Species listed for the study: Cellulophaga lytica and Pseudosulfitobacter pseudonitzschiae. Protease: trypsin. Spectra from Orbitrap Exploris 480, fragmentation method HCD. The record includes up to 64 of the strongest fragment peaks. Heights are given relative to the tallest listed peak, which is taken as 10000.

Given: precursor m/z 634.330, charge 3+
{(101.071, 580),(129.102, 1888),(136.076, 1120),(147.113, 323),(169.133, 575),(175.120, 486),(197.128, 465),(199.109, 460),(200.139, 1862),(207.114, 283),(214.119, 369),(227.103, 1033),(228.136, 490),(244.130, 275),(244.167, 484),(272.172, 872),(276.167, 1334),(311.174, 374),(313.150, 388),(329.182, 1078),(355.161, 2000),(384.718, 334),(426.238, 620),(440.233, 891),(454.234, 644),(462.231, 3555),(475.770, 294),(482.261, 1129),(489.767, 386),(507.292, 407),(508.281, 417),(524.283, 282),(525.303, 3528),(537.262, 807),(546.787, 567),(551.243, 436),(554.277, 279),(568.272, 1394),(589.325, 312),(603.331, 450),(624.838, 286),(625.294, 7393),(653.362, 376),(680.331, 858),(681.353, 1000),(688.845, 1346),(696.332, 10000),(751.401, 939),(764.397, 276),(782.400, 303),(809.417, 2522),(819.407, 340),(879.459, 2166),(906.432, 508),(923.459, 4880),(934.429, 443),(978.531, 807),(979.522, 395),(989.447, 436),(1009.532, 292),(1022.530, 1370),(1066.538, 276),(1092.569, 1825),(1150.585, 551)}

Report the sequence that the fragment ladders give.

A neutral mass of 1899.968 Da follows from the precursor at m/z 634.330 with charge 3+.

y ladder, starting at 19.018 for water plus a proton, read from the C-terminus:
y1 175.120: +156.102 = R
y2 276.167: +101.047 = T
y 462.231: +186.064 = a gap (could be W, or A + D, or E + G, in either order)
y 625.294: +163.063 = Y
y 696.332: +71.038 = A
y 809.417: +113.085 = L/I
y 923.459: +114.042 = N
y 1022.530: +99.071 = V
y 1150.585: +128.055 = Q
Whole peptide (MH+) minus the last y ion: 750.39 = a gap of unknown composition

b ions: N-terminus first, starting mass one proton (1.007):
b2 200.139: +199.132 = a gap (could be A + K, in either order)
b3 329.182: +129.043 = E
b4 426.238: +97.056 = P
b5 525.303: +99.065 = V
b7 751.401: +226.098 = a gap (could be E + P, in either order)
b8 879.459: +128.058 = Q
b9 978.531: +99.072 = V
b10 1092.569: +114.038 = N

These singly charged ions give only part of the sequence: [199.132 Da]EPV[226.098 Da]QVNLAY[186.064 Da]TR. L = Leu or Ile.

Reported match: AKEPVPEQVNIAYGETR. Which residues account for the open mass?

The gap of 199.132 is AK, calculated 199.132.
The gap of 226.098 is PE, calculated 226.095.
The gap of 186.064 is GE, calculated 186.064.
Whole peptide: calculated 1899.969 Da, measured 1899.968.

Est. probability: 99%
Marked peaks: 175.120 y1; 276.167 y2; 462.231 y4; 625.294 y5; 313.150 y5++; 696.332 y6; 809.417 y7; 923.459 y8; 1022.530 y9; 1150.585 y10; 688.845 y12++; 200.139 b2; 329.182 b3; 426.238 b4; 525.303 b5; 751.401 b7; 879.459 b8; 440.233 b8++; 978.531 b9; 489.767 b9++; 1092.569 b10; 546.787 b10++; 603.331 b11++; 906.432 y8-NH3; 680.331 y12-NH3++; 311.174 b3-H2O; 507.292 b5-H2O; 508.281 b5-NH3; 169.133 int PV-CO; 197.128 int PV; 199.109 int EP-CO; 214.119 int VN; 227.103 int EP; 228.136 int QV; 355.161 int PEQ; 568.272 int PEQVN; 681.353 int PEQVNI; 101.071 imm(Q); 136.076 imm(Y)